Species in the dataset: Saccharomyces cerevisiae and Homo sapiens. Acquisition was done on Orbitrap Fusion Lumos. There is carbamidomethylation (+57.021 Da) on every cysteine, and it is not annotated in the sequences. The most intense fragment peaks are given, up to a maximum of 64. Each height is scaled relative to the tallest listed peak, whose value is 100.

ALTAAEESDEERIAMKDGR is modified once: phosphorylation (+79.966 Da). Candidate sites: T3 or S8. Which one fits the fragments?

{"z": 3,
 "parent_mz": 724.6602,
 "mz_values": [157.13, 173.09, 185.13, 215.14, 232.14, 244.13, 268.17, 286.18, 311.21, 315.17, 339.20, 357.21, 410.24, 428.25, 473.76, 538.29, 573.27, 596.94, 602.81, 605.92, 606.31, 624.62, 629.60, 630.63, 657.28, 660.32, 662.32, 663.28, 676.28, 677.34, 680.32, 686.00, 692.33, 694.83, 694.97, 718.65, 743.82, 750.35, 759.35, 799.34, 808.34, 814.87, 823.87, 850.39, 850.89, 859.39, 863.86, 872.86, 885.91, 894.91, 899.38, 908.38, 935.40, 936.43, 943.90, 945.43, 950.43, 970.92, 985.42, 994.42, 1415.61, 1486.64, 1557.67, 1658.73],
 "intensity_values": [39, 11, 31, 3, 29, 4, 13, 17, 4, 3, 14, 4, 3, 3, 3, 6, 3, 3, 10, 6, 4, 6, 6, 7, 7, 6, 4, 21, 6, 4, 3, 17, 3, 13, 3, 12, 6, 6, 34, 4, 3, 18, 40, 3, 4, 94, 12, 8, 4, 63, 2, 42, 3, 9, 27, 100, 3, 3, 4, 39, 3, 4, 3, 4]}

The site is S8, that is, ALTAAEES(ph)DEERIAMKDGR. A fit to b3 at 286.18, y15++ at 908.38 and y16++ at 943.90 is obtained with S8 and not with T3.

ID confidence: secure
Fragment ions:
157.13,a2
173.09,int TA
185.13,b2
215.14,int LT
232.14,y2
244.13,int KD
268.17,b3-H2O
286.18,b3
339.20,b4-H2O
357.21,b4
410.24,b5-H2O
428.25,b5
473.76,y8++
538.29,y9++
602.81,y10++
606.31,y5
629.60,y16+++
660.32,y11++
663.28,y17+++
677.34,y6
694.83,y12-H3PO4++
718.65,prec-H2O+++
743.82,y12++
759.35,y13-H3PO4++
799.34,y13-H2O++
808.34,y13++
823.87,y14-H3PO4++
859.39,y15-H3PO4++
863.86,y14-H2O++
872.86,y14++
894.91,y16-H3PO4++
899.38,y15-H2O++
908.38,y15++
943.90,y16++
945.43,y17-H3PO4++
970.92,b17++
985.42,y17-H2O++
994.42,y17++
1486.64,y12